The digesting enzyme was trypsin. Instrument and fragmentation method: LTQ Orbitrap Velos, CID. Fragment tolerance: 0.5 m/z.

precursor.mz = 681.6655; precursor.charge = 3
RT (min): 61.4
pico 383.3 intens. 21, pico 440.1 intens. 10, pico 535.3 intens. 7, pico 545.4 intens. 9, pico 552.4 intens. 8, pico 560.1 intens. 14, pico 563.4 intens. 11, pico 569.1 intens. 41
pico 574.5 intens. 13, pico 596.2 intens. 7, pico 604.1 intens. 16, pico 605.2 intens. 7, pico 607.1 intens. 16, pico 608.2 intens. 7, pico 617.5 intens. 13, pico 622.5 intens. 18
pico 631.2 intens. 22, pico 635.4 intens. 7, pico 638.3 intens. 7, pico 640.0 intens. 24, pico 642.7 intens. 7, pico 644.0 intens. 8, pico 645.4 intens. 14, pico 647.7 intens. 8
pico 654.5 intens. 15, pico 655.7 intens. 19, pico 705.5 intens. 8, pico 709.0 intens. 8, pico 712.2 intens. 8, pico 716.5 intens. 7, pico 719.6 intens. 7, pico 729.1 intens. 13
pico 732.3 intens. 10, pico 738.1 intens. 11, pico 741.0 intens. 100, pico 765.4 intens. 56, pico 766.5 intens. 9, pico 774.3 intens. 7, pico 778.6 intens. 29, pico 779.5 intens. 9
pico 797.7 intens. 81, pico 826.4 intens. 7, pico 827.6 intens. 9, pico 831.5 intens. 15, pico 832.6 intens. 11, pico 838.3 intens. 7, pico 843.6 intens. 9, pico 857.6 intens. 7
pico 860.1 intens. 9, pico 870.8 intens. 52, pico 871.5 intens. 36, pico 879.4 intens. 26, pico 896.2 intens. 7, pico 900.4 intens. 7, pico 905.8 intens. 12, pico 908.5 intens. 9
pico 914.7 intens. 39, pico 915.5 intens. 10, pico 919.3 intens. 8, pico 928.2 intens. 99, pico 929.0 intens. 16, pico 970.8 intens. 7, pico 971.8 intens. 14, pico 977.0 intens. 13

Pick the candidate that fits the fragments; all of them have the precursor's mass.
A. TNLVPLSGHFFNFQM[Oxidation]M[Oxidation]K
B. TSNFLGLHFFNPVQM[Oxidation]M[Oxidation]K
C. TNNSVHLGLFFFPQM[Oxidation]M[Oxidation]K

Answer: B
Number of matched b and y ions: 11 for A, 15 for B and 7 for C.

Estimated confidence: 99%
Fragment ions:
569.1: y4
765.4: y6
879.4: y7
655.7: y10(2+)
741.0: y12(2+)
797.7: y13(2+)
870.8: y14(2+)
928.2: y15(2+)
971.8: y16(2+)
563.4: b5
640.0: b11(2+)
738.1: b13(2+)
766.5: y6 iso1